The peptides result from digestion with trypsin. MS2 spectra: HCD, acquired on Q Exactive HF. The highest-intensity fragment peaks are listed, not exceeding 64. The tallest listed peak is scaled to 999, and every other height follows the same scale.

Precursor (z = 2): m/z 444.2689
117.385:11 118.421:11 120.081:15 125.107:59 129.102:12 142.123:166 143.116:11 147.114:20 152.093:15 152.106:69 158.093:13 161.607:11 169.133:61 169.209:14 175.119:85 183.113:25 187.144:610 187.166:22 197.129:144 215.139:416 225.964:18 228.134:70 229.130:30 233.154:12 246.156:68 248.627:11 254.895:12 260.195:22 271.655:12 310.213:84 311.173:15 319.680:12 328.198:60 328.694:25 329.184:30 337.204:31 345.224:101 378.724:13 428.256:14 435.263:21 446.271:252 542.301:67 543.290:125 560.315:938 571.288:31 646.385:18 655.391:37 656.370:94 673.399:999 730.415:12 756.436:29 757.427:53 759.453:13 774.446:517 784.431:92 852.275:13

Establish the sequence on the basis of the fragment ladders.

Since the precursor at m/z 444.2689 has charge 2+, its neutral mass is 886.523 Da.

y series read C-terminus first; origin at water plus a proton (19.018):
y1 175.119: +156.101 = R
y2 246.156: +71.037 = A
y3 345.224: +99.068 = V
y4 446.271: +101.047 = T
y5 560.315: +114.044 = N
y6 673.399: +113.084 = L/I
y7 774.446: +101.047 = T
Whole peptide (MH+) minus the last y ion: 113.08 = L/I

The matched peptide reads LTINTVAR and has a calculated mass of 886.524 Da. These steps cannot tell L from I.

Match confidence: secure
Ion assignments: [(175.12, "y1 +R"), (246.16, "y2 +A"), (345.22, "y3 +V"), (446.27, "y4 +T"), (560.32, "y5 +N"), (673.40, "y6 +I"), (337.20, "y6^2"), (774.45, "y7 +T"), (215.14, "b2 +LT"), (158.09, "y1-NH3"), (229.13, "y2-NH3"), (328.20, "y3-NH3"), (542.30, "y5-H2O"), (543.29, "y5-NH3"), (271.66, "y5-H2O^2"), (655.39, "y6-H2O"), (656.37, "y6-NH3"), (328.69, "y6-NH3^2"), (756.44, "y7-H2O"), (757.43, "y7-NH3"), (378.72, "y7-H2O^2"), (197.13, "b2-H2O"), (310.21, "b3-H2O"), (187.14, "a2"), (435.26, "prec-H2O^2"), (228.13, "internal IN"), (311.17, "internal TIN-H2O"), (329.18, "internal TIN")]